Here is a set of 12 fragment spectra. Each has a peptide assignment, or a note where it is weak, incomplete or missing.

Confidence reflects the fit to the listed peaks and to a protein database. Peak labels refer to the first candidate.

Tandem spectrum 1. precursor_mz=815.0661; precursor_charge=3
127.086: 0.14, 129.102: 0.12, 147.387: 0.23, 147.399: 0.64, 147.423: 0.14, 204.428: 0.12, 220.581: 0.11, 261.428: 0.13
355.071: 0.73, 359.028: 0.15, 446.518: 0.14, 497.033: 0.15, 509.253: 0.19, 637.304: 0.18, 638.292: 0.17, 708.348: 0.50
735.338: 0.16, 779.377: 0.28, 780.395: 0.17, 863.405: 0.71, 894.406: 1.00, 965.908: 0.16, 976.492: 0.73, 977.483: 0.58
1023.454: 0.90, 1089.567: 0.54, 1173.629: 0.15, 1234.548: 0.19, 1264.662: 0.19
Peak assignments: none
First choice: unknown

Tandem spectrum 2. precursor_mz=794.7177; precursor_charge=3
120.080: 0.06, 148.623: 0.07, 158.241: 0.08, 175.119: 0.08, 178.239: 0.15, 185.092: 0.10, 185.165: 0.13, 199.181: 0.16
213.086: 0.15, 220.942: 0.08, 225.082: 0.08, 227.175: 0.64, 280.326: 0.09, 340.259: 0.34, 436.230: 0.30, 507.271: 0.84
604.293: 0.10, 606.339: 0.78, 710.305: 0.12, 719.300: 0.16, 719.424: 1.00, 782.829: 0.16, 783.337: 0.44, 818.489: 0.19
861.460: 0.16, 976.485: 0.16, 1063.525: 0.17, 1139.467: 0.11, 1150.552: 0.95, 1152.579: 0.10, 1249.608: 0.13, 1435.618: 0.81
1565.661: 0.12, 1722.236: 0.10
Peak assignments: none
First choice: none found

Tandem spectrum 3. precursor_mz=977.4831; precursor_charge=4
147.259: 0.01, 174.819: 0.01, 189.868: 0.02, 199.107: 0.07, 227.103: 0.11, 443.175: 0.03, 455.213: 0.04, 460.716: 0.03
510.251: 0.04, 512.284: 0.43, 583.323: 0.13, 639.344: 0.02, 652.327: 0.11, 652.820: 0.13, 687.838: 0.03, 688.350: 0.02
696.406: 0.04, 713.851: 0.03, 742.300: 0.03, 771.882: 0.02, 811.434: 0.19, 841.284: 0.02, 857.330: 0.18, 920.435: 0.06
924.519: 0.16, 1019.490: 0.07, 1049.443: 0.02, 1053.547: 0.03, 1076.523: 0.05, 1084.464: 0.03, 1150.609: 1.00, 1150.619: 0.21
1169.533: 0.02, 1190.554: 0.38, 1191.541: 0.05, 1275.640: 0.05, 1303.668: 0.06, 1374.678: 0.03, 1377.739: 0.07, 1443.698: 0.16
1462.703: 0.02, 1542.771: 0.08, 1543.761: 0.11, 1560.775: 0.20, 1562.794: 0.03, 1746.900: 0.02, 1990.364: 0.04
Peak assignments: 512.284 y(5), 583.323 y(6) +A, 696.406 y(7) +L, 811.434 y(8) +D, 924.519 y(9) +I, 1053.547 y(10) +E, 1150.609 y(11) +P, 1377.739 y(14) +GGL, 920.435 b(8), 460.716 b(8)^2, 1019.490 b(9) +V, 510.251 b(9)^2, 1076.523 b(10) +G, 1190.554 b(11) +N, 652.327 b(12)^2 +I, 1374.678 b(13) +A, 687.838 b(13)^2, 1560.775 b(15) +SV, 1443.698 b(14)-18, 1542.771 b(15)-18, 1543.761 b(15)-17, 771.882 b(15)-18^2, 199.107 PT internal, 227.103 PE internal, 443.175 PTED internal, 455.213 PEID internal
First choice: TIHSHDTQVGNIASVPTEDNNADLGGLPEIDLAPNGPK, probability 0.90

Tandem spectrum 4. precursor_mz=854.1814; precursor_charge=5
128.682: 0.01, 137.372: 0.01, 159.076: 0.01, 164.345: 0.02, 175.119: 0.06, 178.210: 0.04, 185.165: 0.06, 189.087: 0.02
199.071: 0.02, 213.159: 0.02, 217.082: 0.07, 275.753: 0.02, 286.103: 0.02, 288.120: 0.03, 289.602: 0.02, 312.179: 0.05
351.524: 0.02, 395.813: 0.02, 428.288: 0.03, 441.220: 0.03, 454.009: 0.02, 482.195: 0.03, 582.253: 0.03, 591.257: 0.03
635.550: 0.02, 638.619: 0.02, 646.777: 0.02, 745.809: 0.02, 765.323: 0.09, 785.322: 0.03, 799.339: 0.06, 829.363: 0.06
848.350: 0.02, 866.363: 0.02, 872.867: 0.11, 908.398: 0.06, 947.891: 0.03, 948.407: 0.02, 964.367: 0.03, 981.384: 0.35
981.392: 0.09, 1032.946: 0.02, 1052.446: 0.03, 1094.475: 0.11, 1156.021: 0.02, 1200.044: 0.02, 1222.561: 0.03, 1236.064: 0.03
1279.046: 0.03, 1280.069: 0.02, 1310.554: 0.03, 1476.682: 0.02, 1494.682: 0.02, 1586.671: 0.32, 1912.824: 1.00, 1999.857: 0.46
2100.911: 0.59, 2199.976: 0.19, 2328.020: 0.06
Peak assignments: 175.119 y(1) +R, 312.179 y(2) +H, 441.220 y(3) +E, 1586.671 y(13), 829.363 y(14)^2 +A, 872.867 y(15)^2 +S, 582.253 y(15)^3, 908.398 y(16)^2 +A, 1912.824 y(17) +P, 1999.857 y(18) +S, 2100.911 y(19) +T, 2199.976 y(20) +V, 2328.020 y(21) +Q, 1200.044 y(22)^2 +A, 765.323 b(6), 866.363 b(7) +T, 981.392 b(8) +D, 1094.475 b(9) +L, 591.257 b(10)^2 +S, 1310.554 b(11) +E, 799.339 b(14)^2 +SEA, 785.322 y(13)-17^2, 948.407 y(17)-17^2, 1156.021 y(21)-17^2, 848.350 b(7)-18, 964.367 b(8)-17, 482.195 b(8)-18^2, 646.777 b(11)-18^2, 159.076 SA internal, 189.087 TS internal, 199.071 DT-18 internal, 217.082 DT internal, 288.120 SEA internal
First choice: QRSDYDTDLSESEAISAAQVTSPASAPSETEDESRDEHR, probability 0.99

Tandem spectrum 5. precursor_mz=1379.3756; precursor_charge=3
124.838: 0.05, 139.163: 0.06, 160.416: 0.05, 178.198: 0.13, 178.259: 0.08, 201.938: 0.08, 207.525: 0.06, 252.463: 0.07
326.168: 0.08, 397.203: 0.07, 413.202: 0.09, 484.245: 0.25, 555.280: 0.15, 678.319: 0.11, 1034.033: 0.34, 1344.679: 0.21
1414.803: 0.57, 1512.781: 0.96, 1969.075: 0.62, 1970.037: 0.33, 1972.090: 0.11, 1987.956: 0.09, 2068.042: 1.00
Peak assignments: none
First choice: no confident match

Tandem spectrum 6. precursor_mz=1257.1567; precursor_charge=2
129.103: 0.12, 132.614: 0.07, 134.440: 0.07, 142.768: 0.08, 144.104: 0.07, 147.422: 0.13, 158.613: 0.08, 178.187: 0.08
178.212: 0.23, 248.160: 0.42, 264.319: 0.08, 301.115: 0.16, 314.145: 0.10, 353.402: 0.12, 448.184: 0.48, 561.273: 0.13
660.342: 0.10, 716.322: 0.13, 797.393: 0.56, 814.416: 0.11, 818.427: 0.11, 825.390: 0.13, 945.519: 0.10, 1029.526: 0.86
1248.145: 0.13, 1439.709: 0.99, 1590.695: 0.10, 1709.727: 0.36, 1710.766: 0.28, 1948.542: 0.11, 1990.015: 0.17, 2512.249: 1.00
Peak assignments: none
First choice: none found

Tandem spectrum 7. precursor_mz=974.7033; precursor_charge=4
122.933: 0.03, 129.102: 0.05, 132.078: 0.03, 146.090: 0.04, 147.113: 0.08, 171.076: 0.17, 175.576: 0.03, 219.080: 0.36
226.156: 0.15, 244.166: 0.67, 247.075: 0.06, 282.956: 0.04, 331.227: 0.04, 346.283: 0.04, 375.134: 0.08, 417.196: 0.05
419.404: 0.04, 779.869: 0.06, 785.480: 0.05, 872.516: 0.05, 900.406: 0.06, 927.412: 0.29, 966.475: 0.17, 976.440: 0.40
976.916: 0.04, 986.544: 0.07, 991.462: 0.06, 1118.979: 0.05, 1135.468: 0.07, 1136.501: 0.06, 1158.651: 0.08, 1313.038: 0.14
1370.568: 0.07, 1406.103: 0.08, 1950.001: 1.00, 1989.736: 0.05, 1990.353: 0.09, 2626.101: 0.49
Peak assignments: 147.113 y(1) +K, 244.166 y(2) +P, 785.480 y(7), 872.516 y(8) +S, 986.544 y(9) +N, 1158.651 y(11) +AT, 247.075 b(2) +DM, 375.134 b(3) +Q, 927.412 b(9), 1313.038 b(25)^2, 129.102 y(1)-18, 226.156 y(2)-18, 219.080 a(2), 417.196 STEV internal
First choice: DMQQGGGPRPPPYDDNYAGHDQGNGLATNSTEVLVPK, probability 0.90

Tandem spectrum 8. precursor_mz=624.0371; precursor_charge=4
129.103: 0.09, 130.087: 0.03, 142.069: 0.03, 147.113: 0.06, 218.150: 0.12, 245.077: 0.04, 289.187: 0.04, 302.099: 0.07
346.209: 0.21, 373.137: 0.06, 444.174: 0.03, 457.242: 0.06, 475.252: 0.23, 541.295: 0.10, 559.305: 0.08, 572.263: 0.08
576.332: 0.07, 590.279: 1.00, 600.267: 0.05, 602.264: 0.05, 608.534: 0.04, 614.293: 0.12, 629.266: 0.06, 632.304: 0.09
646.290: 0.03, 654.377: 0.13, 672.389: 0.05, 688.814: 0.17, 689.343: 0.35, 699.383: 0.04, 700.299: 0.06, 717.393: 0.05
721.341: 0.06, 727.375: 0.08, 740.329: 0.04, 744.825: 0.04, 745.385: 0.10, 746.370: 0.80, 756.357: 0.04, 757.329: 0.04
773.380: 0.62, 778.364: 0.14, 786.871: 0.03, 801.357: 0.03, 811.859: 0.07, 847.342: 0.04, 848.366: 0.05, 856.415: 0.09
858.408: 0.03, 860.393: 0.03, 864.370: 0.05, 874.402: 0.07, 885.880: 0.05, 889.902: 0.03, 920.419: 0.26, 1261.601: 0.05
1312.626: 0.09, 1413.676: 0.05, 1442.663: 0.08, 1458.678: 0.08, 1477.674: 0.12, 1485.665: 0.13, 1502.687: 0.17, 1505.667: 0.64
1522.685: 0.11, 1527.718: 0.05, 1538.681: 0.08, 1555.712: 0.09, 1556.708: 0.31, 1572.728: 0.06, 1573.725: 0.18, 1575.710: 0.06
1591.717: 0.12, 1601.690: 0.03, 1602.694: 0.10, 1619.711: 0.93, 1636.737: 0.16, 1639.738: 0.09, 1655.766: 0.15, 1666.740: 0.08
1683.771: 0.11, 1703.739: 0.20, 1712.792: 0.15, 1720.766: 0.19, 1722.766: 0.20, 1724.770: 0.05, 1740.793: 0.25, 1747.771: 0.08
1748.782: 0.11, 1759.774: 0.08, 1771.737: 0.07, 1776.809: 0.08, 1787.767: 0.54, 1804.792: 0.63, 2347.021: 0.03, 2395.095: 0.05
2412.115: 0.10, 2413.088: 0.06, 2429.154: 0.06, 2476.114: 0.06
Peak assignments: none
First choice: none found

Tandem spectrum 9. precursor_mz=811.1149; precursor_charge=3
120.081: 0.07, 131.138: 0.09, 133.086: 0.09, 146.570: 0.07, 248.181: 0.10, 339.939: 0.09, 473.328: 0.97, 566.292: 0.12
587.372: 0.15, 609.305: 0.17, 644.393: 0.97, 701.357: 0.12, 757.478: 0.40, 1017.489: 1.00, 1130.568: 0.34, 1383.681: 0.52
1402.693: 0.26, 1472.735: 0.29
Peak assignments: none
First choice: unknown

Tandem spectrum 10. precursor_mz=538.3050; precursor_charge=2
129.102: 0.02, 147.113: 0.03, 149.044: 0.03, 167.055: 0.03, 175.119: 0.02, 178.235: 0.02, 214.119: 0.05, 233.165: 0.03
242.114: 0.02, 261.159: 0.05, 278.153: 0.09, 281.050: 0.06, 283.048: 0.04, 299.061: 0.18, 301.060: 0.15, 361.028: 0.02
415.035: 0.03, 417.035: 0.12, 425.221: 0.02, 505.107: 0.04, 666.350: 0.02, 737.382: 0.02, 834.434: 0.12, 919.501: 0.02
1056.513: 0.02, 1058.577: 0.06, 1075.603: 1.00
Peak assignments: none
First choice: no reliable match

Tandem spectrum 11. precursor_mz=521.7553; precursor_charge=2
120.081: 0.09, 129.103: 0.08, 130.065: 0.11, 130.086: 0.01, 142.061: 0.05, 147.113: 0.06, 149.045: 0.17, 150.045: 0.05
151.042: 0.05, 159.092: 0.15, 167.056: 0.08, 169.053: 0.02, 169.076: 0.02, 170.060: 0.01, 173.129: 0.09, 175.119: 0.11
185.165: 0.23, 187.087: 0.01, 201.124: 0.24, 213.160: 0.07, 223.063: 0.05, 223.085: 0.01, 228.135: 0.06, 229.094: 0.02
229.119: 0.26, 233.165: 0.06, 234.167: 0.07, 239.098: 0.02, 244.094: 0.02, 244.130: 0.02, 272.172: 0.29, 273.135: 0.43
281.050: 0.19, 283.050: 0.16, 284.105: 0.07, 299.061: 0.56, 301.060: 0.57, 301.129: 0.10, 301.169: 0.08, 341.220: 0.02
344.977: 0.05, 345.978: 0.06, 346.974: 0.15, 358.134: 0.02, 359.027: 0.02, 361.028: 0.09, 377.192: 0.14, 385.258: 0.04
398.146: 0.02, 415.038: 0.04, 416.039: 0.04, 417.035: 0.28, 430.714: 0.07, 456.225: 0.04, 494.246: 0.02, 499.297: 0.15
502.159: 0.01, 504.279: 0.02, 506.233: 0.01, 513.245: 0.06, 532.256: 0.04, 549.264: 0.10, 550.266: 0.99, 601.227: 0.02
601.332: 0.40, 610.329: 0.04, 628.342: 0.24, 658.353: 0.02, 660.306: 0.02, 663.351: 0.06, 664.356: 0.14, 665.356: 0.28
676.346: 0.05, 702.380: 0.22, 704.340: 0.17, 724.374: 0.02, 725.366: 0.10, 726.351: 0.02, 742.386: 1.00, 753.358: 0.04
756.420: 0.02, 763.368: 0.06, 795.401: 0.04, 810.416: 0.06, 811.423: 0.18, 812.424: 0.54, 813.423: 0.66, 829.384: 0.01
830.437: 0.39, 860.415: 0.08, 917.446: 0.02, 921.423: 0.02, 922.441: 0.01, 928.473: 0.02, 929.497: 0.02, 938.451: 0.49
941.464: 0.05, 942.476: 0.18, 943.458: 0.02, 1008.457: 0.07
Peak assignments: 175.119 y(1) +R, 272.172 y(2) +P, 385.258 y(3) +I, 499.297 y(4) +N, 628.342 y(5) +E, 742.386 y(6) +N, 928.473 y(7) +W, 301.129 b(2) +NW, 610.329 y(5)-18, 724.374 y(6)-18, 456.225 y(7)-17^2, 284.105 b(2)-17, 398.146 b(3)-17, 273.135 a(2), 513.245 prec-17^2, 358.134 NEN internal, 159.092 imm(W)
First choice: NWNENIPR, probability 0.99

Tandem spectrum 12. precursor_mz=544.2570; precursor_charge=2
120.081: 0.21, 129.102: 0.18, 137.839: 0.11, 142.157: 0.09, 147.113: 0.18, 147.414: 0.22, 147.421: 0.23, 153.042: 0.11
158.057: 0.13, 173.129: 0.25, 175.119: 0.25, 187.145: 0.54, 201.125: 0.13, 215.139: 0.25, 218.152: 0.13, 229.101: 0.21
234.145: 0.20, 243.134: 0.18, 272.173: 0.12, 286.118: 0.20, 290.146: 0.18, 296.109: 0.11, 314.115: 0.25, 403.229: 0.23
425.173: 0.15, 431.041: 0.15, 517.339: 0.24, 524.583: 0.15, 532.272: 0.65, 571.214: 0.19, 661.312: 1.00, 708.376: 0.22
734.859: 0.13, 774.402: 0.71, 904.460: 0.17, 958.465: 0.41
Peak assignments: none
First choice: no confident match

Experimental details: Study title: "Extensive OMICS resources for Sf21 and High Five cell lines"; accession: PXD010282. The study covers Spodoptera frugiperda and Trichoplusia ni. enzyme=trypsin. Multiply charged fragments may be listed at their singly charged m/z, since the data were charge-deconvoluted.